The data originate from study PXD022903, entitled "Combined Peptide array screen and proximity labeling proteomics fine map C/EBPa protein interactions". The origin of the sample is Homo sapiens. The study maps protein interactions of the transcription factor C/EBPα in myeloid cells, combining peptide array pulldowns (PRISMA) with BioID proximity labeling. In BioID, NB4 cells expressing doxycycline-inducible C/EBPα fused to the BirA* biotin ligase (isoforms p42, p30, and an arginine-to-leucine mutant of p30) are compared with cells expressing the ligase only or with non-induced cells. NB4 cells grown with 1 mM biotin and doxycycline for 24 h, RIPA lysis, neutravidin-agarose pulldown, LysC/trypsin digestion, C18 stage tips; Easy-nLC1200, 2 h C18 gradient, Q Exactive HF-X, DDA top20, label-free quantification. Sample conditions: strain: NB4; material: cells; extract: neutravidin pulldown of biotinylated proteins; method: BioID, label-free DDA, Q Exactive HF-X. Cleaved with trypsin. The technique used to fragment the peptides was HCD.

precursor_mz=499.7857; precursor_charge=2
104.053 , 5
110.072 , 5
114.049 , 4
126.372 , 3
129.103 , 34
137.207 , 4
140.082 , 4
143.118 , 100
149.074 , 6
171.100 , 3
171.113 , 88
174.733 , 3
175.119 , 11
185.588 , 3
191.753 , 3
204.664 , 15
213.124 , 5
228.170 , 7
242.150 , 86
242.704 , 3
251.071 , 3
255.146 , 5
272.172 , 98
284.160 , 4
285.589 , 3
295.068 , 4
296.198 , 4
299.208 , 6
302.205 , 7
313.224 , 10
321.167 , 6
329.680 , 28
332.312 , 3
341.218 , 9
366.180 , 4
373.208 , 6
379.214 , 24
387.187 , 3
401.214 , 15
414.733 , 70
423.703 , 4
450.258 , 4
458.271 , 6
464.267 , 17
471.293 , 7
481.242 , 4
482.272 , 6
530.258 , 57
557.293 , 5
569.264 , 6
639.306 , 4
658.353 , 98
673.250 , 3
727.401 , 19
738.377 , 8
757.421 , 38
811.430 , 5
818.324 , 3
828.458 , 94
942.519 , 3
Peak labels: 175.12 (y1), 272.17 (y2), 401.21 (y3), 530.26 (y4), 658.35 (y5), 329.68 (y5^2), 757.42 (y6), 379.21 (y6^2), 828.46 (y7), 414.73 (y7^2), 464.27 (y8^2), 171.11 (b2), 242.15 (b3), 341.22 (b4), 727.40 (b7), 255.15 (y2-NH3), 321.17 (y5-NH3^2), 811.43 (y7-NH3), 143.12 (a2), 313.22 (a4), 228.17 (int(VK)), 299.21 (int(AVK)), 387.19 (int(KEE))
Interpretation: AVAVKEEPR
Probability correct: 0.99
PTMs: none; Elemental formula: C43H75N13O14; Precursor error: +1.2 ppm; Bond coverage: 8 of 8; Protein match: CCAAT/enhancer-binding protein epsilon (CEBPE, Q15744); Protein positions: 117-125; Precursor neutral mass: 997.557 Da